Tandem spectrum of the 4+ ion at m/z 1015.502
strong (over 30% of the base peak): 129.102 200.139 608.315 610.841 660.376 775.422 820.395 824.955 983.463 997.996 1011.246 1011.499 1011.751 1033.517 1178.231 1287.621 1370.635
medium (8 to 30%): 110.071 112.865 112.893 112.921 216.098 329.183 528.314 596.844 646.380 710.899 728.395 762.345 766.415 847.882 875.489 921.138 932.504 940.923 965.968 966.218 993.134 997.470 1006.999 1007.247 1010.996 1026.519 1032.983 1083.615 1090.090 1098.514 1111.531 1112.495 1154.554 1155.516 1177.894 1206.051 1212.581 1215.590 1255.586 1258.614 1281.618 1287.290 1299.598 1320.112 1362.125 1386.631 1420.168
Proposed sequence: AKSQLAEKAGVHVTEVTNMAIWGNHSSTQYPDFTNAR - 99%
Chemical formula: C176H272N52O57S; Theoretical neutral mass: 4057.9705 Da; From protein: Malate dehydrogenase (mdh, B2UKY5)
Fragment ions: precursor-17(4+) 13C (1011.499); precursor-17(4+) 13C2 (1011.751); b13(2+) (660.376); y7 (820.395); b12(2+) (610.841); y35(3+) 13C (1287.621); precursor-17(4+) (1011.246); y24(2+) (1370.635); y32(3+) 13C (1178.231); y5 (608.315); b2 (200.139); b15(2+) (775.422); b16(2+) (824.955); y8 (983.463); y21(2+) (1206.051); y16(2+) (940.923); y9 (1111.531); b14(2+) (710.899); b21(2+) (1090.090); y12 (1386.631); y11 (1299.598); y22(2+) (1255.586); precursor-18(4+) (1010.996); Imm-H (110.071); y32(3+) (1177.894); y18(2+) (1032.983); y20(2+) (1155.516); y13(2+) (762.345); b5 (528.314); y17(2+) (997.470); b11 (1083.615); y35(3+) (1287.290); y25(2+) (1420.168); y23(2+) (1320.112); b18(2+) (932.504); y10 (1212.581); b7 (728.395); y15(2+) (847.882); internal SQ (216.098); b17(2+) (875.489); b15-18(2+) (766.415); y33(3+) (1215.590); internal SQL (329.183); y19(2+) (1098.514); y24-17(2+) (1362.125)

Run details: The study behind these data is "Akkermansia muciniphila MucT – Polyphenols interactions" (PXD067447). The sample was obtained from Akkermansia muciniphila ATCC BAA-835. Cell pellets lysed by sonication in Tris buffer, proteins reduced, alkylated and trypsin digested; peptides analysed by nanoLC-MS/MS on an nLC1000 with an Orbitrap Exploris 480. Sample details: strain: MucT (ATCC BAA-835); material: cells; medium: basal medium; treatment: vehicle control; time: 21 h. Peptides were generated by digestion with trypsin. Note that the data were acquired on Orbitrap Exploris 480 with HCD fragmentation.